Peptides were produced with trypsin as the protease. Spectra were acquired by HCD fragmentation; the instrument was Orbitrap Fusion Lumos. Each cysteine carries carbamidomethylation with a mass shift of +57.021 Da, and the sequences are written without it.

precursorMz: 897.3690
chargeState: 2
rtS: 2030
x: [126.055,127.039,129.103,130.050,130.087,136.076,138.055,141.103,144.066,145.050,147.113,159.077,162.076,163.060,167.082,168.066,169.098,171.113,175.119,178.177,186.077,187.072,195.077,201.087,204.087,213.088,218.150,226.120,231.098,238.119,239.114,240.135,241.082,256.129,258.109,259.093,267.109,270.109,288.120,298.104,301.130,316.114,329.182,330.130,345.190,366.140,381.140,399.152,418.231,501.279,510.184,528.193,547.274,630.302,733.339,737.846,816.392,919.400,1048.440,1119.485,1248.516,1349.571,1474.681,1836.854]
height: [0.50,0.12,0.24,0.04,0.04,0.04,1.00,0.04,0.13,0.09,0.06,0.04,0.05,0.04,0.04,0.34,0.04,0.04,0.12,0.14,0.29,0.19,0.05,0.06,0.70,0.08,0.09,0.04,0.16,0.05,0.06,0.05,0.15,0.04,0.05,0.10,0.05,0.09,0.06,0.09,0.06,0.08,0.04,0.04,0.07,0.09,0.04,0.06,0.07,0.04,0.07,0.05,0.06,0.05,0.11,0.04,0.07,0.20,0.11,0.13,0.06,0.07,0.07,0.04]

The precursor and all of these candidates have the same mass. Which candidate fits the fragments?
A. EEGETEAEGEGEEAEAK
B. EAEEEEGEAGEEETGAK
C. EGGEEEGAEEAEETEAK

Choice A, EEGETEAEGEGEEAEAK.

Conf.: 99%
Fragment matches:
- 147.11: y1 +K
- 218.15: y2 +A
- 418.23: y4 +AE
- 547.27: y5 +E
- 733.34: y7 +GE
- 919.40: y9 +GE
- 1048.44: y10 +E
- 1119.49: y11 +A
- 1248.52: y12 +E
- 1349.57: y13 +T
- 259.09: b2 +EE
- 316.11: b3 +G
- 129.10: y1-18
- 130.09: y1-17
- 329.18: y3-18
- 241.08: b2-18
- 298.10: b3-18
- 528.19: b5-18
- 231.10: a2
- 288.12: a3
- 258.11: int. AEG
- 330.13: int. EAE